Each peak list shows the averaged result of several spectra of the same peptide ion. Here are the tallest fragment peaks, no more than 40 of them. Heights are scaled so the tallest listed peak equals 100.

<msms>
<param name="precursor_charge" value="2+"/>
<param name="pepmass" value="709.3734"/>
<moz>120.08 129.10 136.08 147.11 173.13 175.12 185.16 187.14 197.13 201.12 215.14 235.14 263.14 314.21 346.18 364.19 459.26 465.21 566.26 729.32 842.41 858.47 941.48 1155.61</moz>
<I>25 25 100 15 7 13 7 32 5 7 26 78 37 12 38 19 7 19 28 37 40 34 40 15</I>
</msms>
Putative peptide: YVTIVIYTC[+57.0215]SAK
Probability correct: 0.99
Theoretical neutral mass: 1416.7323 Da | Intensity explained: 87% | Backbone bonds with an ion: 8 of 11 | From protein: Arachidonate 12-lipoxygenase, 12R-type (ALOX12B, O75342) | Location: 566-577 | Organism: Homo sapiens
Explained peaks: [(147.11, "y1"), (465.21, "y4"), (566.26, "y5"), (729.32, "y6"), (842.41, "y7"), (941.48, "y8"), (1155.61, "y10"), (263.14, "b2"), (364.19, "b3"), (129.10, "y1-H2O"), (201.12, "y2-NH3"), (346.18, "b3-H2O"), (459.26, "b4-H2O"), (235.14, "a2"), (187.14, "int. TI-CO"), (197.13, "int. TI-H2O"), (215.14, "int. TI"), (314.21, "int. VTI"), (136.08, "imm Y")]

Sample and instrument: Derived from Homo sapiens. The fragmentation method was HCD.